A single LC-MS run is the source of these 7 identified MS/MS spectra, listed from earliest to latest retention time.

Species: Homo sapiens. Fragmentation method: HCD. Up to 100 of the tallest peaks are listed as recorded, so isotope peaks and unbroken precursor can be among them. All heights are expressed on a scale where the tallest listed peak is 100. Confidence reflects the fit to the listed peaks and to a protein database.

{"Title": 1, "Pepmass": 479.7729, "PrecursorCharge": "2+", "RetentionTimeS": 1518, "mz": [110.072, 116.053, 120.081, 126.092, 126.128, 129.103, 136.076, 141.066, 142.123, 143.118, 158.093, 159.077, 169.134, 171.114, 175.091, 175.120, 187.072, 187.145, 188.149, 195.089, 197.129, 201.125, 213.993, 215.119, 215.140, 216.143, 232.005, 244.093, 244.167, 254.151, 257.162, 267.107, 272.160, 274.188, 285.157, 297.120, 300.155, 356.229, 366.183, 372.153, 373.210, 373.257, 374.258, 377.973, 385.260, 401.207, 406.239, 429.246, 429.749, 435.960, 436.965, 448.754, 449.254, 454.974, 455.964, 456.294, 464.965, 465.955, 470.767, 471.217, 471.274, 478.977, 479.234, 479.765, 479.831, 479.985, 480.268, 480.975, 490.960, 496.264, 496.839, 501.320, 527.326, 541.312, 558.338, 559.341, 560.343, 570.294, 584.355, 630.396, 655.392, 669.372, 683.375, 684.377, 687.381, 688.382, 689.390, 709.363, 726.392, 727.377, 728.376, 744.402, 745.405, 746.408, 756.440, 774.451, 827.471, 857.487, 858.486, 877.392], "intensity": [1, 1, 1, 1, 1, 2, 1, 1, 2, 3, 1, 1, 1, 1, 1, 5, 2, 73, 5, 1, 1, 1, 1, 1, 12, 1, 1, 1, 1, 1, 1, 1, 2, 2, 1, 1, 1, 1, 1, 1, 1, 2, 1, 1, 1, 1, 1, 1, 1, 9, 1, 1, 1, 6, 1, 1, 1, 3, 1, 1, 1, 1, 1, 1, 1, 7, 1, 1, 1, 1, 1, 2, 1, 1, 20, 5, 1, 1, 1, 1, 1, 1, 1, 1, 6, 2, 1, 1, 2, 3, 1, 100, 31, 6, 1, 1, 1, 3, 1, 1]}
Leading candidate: TLGEGQVVR
Confidence in the match: very high, 99%
Identified fragments:
  143.12 int. LG-CO
  158.09 y1-NH3
  159.08 int. GE-CO
  171.11 int. LG
  175.12 y1
  187.07 int. GE
  187.15 a2
  188.15 a2 M+1
  197.13 b2-H2O
  215.14 b2
  216.14 b2 M+1
  244.09 int. GEG
  244.17 a3
  254.15 b3-H2O
  257.16 y2-NH3
  272.16 b3
  274.19 y2
  285.16 int. GQV
  300.16 int. LGE
  356.23 y3-NH3
  372.15 int. GEGQ
  373.21 a4
  373.26 y3
  374.26 y3 M+1
  401.21 b4
  429.25 y8^2+
  429.75 y8^2+ M+1
  470.77 p-H2O^2+
  501.32 y4
  541.31 y5-NH3
  558.34 y5
  559.34 y5 M+1
  560.34 y5 M+2
  669.37 y6-H2O
  687.38 y6
  688.38 y6 M+1
  689.39 y6 M+2
  726.39 y7-H2O
  727.38 y7-NH3
  728.38 y7-NH3 M+1
  744.40 y7
  745.41 y7 M+1
  746.41 y7 M+2
  857.49 y8
  858.49 y8 M+1

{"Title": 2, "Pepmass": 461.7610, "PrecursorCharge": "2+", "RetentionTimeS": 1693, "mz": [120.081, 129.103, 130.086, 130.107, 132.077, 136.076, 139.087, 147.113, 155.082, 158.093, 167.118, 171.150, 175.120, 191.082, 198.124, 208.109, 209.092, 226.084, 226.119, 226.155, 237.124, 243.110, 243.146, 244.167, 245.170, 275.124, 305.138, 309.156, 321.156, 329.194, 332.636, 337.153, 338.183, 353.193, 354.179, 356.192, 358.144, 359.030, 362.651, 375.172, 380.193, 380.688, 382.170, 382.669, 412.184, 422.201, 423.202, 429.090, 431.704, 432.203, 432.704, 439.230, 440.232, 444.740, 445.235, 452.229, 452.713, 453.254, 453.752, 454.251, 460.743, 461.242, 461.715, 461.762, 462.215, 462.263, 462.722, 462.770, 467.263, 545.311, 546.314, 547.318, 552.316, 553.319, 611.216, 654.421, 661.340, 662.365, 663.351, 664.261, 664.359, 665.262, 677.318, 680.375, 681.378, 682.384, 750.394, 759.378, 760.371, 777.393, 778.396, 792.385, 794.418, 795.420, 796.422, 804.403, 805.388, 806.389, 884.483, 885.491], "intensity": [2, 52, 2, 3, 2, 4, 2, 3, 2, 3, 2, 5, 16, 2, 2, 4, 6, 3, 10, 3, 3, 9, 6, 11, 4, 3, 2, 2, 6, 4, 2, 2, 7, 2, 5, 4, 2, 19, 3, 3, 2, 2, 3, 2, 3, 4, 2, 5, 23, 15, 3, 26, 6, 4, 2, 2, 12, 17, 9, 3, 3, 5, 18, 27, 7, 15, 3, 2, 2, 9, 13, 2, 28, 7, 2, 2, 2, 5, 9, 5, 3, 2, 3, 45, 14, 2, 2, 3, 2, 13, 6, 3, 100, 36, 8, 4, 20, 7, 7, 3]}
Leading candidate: KNQITYR
Confidence in the match: very high, 99%
Identified fragments:
  136.08 Y immonium
  158.09 y1-NH3
  175.12 y1
  226.12 b2-NH3
  243.11 int. NQ
  243.15 b2
  321.16 y2-NH3
  338.18 y2
  353.19 b3-H2O
  354.18 b3-NH3
  356.19 int. NQI
  422.20 y3-NH3
  423.20 y3-NH3 M+1
  439.23 y3
  440.23 y3 M+1
  461.76 p^2+
  462.26 p^2+ M+1
  467.26 b4-NH3
  552.32 y4
  553.32 y4 M+1
  662.37 y5-H2O
  663.35 y5-NH3
  664.36 y5-NH3 M+1
  680.38 y5
  681.38 y5 M+1
  682.38 y5 M+2
  777.39 y6-NH3
  778.40 y6-NH3 M+1
  794.42 y6
  795.42 y6 M+1
  796.42 y6 M+2

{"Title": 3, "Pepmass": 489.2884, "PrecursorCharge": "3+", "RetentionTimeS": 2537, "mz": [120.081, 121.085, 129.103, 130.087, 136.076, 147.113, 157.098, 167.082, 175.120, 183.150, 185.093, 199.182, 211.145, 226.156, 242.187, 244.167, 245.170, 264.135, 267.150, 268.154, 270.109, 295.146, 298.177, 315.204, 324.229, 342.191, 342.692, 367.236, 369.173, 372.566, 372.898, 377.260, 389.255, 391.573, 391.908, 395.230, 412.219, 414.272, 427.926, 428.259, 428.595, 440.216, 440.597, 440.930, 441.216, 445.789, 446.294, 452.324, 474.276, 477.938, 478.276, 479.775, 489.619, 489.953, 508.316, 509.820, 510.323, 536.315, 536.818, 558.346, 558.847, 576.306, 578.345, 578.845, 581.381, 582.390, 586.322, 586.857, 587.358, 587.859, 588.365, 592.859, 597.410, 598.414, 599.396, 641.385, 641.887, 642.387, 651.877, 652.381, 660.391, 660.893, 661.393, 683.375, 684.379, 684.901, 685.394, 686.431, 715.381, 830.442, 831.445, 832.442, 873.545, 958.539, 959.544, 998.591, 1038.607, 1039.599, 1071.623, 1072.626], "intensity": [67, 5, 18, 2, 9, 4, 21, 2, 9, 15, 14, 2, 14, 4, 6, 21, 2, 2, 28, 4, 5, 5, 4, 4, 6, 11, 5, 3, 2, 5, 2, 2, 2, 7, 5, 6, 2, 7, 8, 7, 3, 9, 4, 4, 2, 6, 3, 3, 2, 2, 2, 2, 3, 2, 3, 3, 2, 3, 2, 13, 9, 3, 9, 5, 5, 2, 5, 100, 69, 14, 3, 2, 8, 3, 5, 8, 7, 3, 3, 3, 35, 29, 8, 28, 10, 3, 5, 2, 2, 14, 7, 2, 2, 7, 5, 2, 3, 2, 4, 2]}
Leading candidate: PSPIIKFPGDVAPK
Confidence in the match: very high, 99%
Identified fragments:
  120.08 F immonium
  121.09 F immonium M+1
  129.10 y1-H2O
  130.09 y1-NH3
  147.11 y1
  157.10 a2
  167.08 b2-H2O
  185.09 b2
  226.16 y2-H2O
  244.17 y2
  245.17 y2 M+1
  264.14 b3-H2O
  270.11 int. PGD
  298.18 y3-NH3
  315.20 y3
  324.23 int. PII
  342.19 y7^2+
  342.69 y7^2+ M+1
  367.24 a4
  389.26 int. IKF
  395.23 b4
  414.27 y4
  427.93 y12^3+
  428.26 y12^3+ M+1
  428.60 y12^3+ M+2
  440.22 int. PGDVA
  441.22 int. PGDVA M+1
  452.32 int. PIIK
  479.78 y9^2+
  508.32 b5
  536.32 y10^2+
  536.82 y10^2+ M+1
  586.32 y6
  592.86 y11^2+
  599.40 int. PIIKF
  641.39 y12^2+
  641.89 y12^2+ M+1
  642.39 y12^2+ M+2
  683.38 y7
  684.38 y7 M+1
  684.90 y13^2+
  830.44 y8
  831.45 y8 M+1
  832.44 y8 M+2
  958.54 y9
  959.54 y9 M+1
  1071.62 y10
  1072.63 y10 M+1

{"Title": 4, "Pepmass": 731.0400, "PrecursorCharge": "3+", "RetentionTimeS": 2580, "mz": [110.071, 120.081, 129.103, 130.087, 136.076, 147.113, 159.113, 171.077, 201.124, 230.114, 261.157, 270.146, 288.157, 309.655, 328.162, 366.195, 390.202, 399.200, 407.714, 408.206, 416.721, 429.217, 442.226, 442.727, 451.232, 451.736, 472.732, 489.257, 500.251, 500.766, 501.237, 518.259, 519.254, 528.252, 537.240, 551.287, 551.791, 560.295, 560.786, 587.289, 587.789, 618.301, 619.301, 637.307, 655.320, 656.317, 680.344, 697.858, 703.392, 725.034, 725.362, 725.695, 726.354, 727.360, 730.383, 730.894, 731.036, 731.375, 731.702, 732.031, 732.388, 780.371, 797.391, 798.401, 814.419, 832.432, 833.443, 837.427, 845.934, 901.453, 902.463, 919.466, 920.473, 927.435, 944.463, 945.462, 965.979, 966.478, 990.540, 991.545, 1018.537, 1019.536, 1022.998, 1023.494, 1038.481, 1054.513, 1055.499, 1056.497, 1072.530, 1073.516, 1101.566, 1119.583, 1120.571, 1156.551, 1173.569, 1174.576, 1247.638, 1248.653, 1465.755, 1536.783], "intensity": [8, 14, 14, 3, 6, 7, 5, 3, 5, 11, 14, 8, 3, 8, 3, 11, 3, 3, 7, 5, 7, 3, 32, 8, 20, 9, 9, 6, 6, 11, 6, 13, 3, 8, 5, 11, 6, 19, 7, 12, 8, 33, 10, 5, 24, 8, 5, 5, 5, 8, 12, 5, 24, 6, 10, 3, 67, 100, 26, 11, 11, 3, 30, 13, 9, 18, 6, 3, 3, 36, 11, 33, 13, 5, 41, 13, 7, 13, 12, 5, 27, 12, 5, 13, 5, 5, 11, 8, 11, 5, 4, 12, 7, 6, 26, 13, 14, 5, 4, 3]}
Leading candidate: RANFELTSVTQFAAHQENK
Confidence in the match: very high, 99%
Identified fragments:
  110.07 H immonium
  120.08 F immonium
  129.10 y1-H2O
  130.09 y1-NH3
  147.11 y1
  201.12 int. VT
  230.11 int. TQ
  261.16 y2
  270.15 int. TSV-H2O
  288.16 int. TSV
  309.66 b5^2+
  328.16 y5^2+
  366.20 b6^2+
  390.20 y3
  399.20 y7^2+
  407.71 b7-H2O^2+
  408.21 b7-NH3^2+
  416.72 b7^2+
  451.23 b8-H2O^2+
  451.74 b8-H2O^2+ M+1
  472.73 y8^2+
  489.26 b4
  500.25 y4-H2O
  500.77 b9-H2O^2+
  501.24 y4-NH3
  518.26 y4
  528.25 y9-NH3^2+
  551.29 b10-H2O^2+
  551.79 b10-H2O^2+ M+1
  560.30 b10^2+
  587.29 y10^2+
  587.79 y10^2+ M+1
  618.30 b5
  619.30 b5 M+1
  637.31 y5-H2O
  655.32 y5
  656.32 y5 M+1
  680.34 y12^2+
  697.86 b12^2+
  725.03 p-H2O^3+
  725.36 p-NH3^3+
  725.70 p-NH3^3+ M+1
  726.35 y6
  727.36 y6 M+1
  731.04 p^3+
  731.38 p^3+ M+1
  780.37 y7-NH3
  797.39 y7
  798.40 y7 M+1
  814.42 b7-H2O
  832.43 b7
  833.44 b7 M+1
  837.43 b15^2+
  901.45 b16^2+
  919.47 b8
  920.47 b8 M+1
  927.44 y8-NH3
  944.46 y8
  945.46 y8 M+1
  965.98 b17^2+
  966.48 b17^2+ M+1
  990.54 a9
  991.55 a9 M+1
  1018.54 b9
  1019.54 b9 M+1
  1023.00 b18^2+
  1054.51 y9-H2O
  1055.50 y9-NH3
  1056.50 y9-NH3 M+1
  1072.53 y9
  1101.57 b10-H2O
  1119.58 b10
  1156.55 y10-NH3
  1173.57 y10
  1174.58 y10 M+1
  1247.64 b11
  1465.76 b13
  1536.78 b14

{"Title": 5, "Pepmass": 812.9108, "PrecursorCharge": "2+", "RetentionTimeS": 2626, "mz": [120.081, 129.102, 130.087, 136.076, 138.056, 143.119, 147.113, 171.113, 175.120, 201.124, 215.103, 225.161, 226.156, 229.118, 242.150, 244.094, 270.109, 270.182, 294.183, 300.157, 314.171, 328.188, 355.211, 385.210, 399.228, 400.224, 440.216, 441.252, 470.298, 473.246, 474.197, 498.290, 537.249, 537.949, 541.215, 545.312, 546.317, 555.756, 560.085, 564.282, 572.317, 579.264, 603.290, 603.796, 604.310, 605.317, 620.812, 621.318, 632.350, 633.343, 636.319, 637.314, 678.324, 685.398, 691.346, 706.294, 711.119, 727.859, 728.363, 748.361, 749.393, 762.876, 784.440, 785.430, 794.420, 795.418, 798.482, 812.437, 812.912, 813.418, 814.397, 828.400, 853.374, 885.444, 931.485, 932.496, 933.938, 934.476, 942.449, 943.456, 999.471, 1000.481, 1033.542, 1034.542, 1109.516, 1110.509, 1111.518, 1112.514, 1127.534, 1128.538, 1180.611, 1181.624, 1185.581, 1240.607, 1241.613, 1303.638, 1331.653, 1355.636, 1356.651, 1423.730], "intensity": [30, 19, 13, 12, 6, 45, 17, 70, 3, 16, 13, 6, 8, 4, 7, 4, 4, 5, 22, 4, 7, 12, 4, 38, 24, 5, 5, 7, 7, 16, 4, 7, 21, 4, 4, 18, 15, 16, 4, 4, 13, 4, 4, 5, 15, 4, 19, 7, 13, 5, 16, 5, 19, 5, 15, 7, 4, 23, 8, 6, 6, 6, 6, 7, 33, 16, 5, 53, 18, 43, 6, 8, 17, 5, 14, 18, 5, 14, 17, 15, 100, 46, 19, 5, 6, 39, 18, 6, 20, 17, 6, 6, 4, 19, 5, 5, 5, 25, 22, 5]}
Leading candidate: AVVDLQGGGHSYFFK
Confidence in the match: very high, 99%
Identified fragments:
  120.08 F immonium
  129.10 y1-H2O
  130.09 y1-NH3
  136.08 Y immonium
  143.12 a2
  147.11 y1
  171.11 b2
  201.12 int. DL-CO
  215.10 int. VD
  229.12 int. DL
  242.15 int. LQ
  270.18 b3
  294.18 y2
  314.17 int. VVD
  328.19 int. VDL
  385.21 b4
  441.25 y3
  470.30 a5
  498.29 b5
  555.76 y10-NH3^2+
  604.31 y4
  605.32 y4 M+1
  620.81 y11^2+
  621.32 y11^2+ M+1
  678.32 y12^2+
  691.35 y5
  727.86 y13^2+
  728.36 y13^2+ M+1
  812.91 p^2+
  828.40 y6
  934.48 b10
  942.45 y8
  943.46 y8 M+1
  999.47 y9
  1000.48 y9 M+1
  1109.52 y10-H2O
  1110.51 y10-NH3
  1111.52 y10-NH3 M+1
  1112.51 y10-NH3 M+2
  1127.53 y10
  1128.54 y10 M+1
  1240.61 y11
  1241.61 y11 M+1
  1303.64 a13
  1331.65 b13
  1355.64 y12
  1356.65 y12 M+1

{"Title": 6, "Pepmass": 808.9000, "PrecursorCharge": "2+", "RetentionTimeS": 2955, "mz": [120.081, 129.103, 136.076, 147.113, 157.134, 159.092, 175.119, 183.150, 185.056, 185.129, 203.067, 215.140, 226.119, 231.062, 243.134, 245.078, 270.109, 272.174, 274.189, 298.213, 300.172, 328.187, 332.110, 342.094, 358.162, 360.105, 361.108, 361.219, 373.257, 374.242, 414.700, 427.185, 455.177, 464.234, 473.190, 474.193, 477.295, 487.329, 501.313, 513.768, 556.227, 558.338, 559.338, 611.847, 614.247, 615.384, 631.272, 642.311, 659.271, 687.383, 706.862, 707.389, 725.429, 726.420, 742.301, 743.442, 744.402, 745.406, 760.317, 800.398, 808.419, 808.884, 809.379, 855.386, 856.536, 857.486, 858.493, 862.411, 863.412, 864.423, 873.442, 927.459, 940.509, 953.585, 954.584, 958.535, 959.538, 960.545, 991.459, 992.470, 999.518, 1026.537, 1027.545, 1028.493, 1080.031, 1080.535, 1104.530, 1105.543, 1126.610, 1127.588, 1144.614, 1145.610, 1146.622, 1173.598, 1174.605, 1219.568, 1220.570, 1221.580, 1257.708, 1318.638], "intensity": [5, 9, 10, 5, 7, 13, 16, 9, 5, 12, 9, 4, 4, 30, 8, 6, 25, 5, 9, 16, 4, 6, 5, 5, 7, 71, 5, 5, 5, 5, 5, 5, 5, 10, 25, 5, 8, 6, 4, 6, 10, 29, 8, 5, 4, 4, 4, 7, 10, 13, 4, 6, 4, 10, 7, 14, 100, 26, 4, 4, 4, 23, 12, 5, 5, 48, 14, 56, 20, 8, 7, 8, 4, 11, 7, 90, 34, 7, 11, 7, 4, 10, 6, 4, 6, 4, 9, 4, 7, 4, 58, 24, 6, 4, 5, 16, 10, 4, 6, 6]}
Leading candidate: DDELWTLGEGQVVR
Confidence in the match: very high, 99%
Identified fragments:
  159.09 W immonium
  175.12 y1
  203.07 a2
  215.14 int. TL
  231.06 b2
  243.13 int. EL
  245.08 int. DE
  274.19 y2
  300.17 int. LW
  332.11 a3
  342.09 b3-H2O
  358.16 int. DEL
  360.11 b3
  361.11 b3 M+1
  373.26 y3
  455.18 b4-H2O
  473.19 b4
  474.19 b4 M+1
  501.31 y4
  558.34 y5
  559.34 y5 M+1
  631.27 a5
  659.27 b5
  687.38 y6
  742.30 b6-H2O
  744.40 y7
  745.41 y7 M+1
  760.32 b6
  855.39 b7-H2O
  857.49 y8
  858.49 y8 M+1
  958.54 y9
  959.54 y9 M+1
  960.55 y9 M+2
  1126.61 y10-H2O
  1127.59 y10-NH3
  1144.61 y10
  1145.61 y10 M+1
  1146.62 y10 M+2
  1257.71 y11

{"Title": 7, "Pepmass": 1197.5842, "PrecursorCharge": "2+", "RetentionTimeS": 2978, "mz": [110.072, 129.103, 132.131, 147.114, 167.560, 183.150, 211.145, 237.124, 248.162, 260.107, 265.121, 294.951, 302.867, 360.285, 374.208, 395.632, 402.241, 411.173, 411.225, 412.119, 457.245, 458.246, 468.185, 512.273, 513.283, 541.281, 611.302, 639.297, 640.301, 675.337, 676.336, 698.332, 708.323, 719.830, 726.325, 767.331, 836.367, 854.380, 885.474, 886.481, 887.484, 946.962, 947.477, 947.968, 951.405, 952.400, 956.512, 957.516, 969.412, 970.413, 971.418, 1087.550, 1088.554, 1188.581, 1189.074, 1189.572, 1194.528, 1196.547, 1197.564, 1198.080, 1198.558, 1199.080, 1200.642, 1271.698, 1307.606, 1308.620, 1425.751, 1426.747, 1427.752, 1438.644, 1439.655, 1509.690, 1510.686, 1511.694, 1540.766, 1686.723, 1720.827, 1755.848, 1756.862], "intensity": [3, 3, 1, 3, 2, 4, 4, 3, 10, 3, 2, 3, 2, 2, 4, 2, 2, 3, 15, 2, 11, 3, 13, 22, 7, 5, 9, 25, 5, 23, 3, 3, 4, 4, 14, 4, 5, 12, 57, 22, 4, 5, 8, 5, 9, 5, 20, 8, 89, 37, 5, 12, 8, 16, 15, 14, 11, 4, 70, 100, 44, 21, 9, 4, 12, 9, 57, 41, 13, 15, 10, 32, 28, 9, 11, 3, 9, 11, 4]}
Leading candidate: AMGLEHSQDPGALMAPIYTYTK
Confidence in the match: very high, 99%
Identified fragments:
  110.07 H immonium
  129.10 y1-H2O
  147.11 y1
  183.15 int. PI-CO
  211.15 int. PI
  237.12 int. YT-CO
  248.16 y2
  260.11 b3
  265.12 int. YT
  374.21 int. PIY
  411.23 y3
  468.19 int. HSQD
  512.27 y4
  541.28 int. PGALMA
  611.30 a6
  639.30 b6
  640.30 b6 M+1
  675.34 y5
  676.34 y5 M+1
  698.33 a7
  708.32 b7-H2O
  719.83 b14^2+
  726.33 b7
  836.37 b8-H2O
  854.38 b8
  885.47 y7
  886.48 y7 M+1
  887.48 y7 M+2
  946.96 y17^2+
  951.41 b9-H2O
  956.51 y8
  957.52 y8 M+1
  969.41 b9
  970.41 b9 M+1
  971.42 b9 M+2
  1087.55 y9
  1088.55 y9 M+1
  1188.58 p-H2O^2+
  1189.07 p-H2O^2+ M+1
  1189.57 p-H2O^2+ M+2
  1194.53 b12
  1200.64 y10
  1307.61 b13
  1308.62 b13 M+1
  1425.75 y13
  1426.75 y13 M+1
  1427.75 y13 M+2
  1438.64 b14
  1439.66 b14 M+1
  1509.69 b15
  1510.69 b15 M+1
  1511.69 b15 M+2
  1540.77 y14
  1755.85 y16
  1756.86 y16 M+1